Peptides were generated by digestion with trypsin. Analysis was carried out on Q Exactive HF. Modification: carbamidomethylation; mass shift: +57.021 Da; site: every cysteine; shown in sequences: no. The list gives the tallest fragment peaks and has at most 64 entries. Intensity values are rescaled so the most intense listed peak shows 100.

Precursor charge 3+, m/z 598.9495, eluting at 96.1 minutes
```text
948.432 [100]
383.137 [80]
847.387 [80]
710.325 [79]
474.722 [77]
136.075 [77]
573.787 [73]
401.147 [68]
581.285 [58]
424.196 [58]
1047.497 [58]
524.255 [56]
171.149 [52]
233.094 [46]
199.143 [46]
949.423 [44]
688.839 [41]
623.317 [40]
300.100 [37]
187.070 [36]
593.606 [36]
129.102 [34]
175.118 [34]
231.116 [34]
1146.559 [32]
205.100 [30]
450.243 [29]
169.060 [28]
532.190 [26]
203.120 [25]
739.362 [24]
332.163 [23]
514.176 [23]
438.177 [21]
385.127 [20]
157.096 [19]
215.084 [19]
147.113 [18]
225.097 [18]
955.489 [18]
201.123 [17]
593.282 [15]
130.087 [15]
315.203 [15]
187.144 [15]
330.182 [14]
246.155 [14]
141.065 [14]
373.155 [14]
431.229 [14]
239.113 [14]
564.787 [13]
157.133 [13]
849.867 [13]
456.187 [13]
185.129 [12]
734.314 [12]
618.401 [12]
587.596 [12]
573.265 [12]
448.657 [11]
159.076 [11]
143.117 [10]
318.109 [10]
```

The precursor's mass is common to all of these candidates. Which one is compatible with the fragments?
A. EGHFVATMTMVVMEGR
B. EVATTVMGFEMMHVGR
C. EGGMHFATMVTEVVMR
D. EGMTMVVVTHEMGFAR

D: EGMTMVVVTHEMGFAR.

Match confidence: 99%
Peak assignments: 948.432 = y8+ | 847.387 = y7+ | 710.325 = y6+ | 474.722 = y8++ | 573.787 = y10++ | 401.147 = b4-H2O+ | 581.285 = y5+ | 424.196 = y7++ | 1047.497 = y9+ | 524.255 = y9++ | 171.149 = int. VV-CO | 233.094 = int. MT | 199.143 = int. VV | 688.839 = y12++ | 623.317 = y11++ | 300.100 = b3-H2O+ | 187.070 = b2+ | 175.118 = y1+ | 231.116 = int. MV | 1146.559 = y10+ | 205.100 = int. MT-CO | 450.243 = y4+ | 169.060 = b2-H2O+ | 532.190 = b5-H2O+ | 203.120 = int. MV-CO | 739.362 = y13++ | 332.163 = int. TMV | 215.084 = int. MT-H2O | 201.123 = int. VT | 330.182 = int. MVV | 246.155 = y2+ | 431.229 = int. TMVV | 239.113 = int. TH | 564.787 = y10-H2O++ | 159.076 = a2+ | 318.109 = b3+